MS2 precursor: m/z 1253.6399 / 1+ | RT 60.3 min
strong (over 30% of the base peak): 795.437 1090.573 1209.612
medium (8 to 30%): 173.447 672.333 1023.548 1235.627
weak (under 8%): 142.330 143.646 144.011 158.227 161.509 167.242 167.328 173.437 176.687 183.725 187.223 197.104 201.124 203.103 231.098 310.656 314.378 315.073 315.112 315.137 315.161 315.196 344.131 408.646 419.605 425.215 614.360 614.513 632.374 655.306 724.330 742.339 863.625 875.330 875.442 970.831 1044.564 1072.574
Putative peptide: TEIDGRSISLY
Chance of being right: 0.90
Chemical formula: C54H88N14O20 | Monoisotopic mass: 1252.6299 Da | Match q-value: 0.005 | Protein: Nucleolin (NCL, P19338) | Residues: 452-462 | Residues whose order the peaks leave open: T1-E2, I3-D4, G5-R6, S7-L10
Assignments:
* 201.124 = SI internal
* 203.103 = a2
* 231.098 = b2
* 655.306 = b6-NH3
* 672.333 = b6
* 742.339 = b7-NH3
* 795.437 = y7
* 1023.548 = y9
* 1044.564 = a10
* 1072.574 = b10
* 1235.627 = prec-H2O

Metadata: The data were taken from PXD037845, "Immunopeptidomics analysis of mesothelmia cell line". The sample analysed here came from Homo sapiens. These peptides were analyzed without prior protease digestion. Instrument | Orbitrap Fusion.